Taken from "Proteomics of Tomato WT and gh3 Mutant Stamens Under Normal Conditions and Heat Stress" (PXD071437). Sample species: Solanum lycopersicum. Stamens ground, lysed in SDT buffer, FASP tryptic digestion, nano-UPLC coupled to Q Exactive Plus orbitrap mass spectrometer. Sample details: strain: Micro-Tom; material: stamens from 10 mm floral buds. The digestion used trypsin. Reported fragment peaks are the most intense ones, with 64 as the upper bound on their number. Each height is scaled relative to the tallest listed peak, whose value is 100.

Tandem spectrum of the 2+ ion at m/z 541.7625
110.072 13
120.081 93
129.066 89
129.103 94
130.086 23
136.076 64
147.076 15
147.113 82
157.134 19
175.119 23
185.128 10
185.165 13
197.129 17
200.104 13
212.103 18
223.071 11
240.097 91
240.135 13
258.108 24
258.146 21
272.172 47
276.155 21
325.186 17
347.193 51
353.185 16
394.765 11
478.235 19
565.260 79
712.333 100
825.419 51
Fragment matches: 120.081: Imm-F, 129.103: y1-H2O, 130.086: y1-NH3, 147.113: y1, 240.097: b2-H2O, 258.108: b2, 258.146: y2-H2O, 276.155: y2, 347.193: y3, 353.185: b3-H2O, 478.235: y4, 565.260: y5, 712.333: y6, 825.419: y7
Proposed peptide: EQIFSMAEK
Estimated probability: 0.99
Chemical formula: C47H75N11O16S
Calculated mass: 1081.5114 Da
Error: -0.9 ppm
Matched intensity: 66%
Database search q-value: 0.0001
Source protein: Mitochondrial import inner membrane translocase subunit (TIM10, Q9XGY1)
Protein's organism: Solanum lycopersicum
Residues the ladder does not order: E1-Q2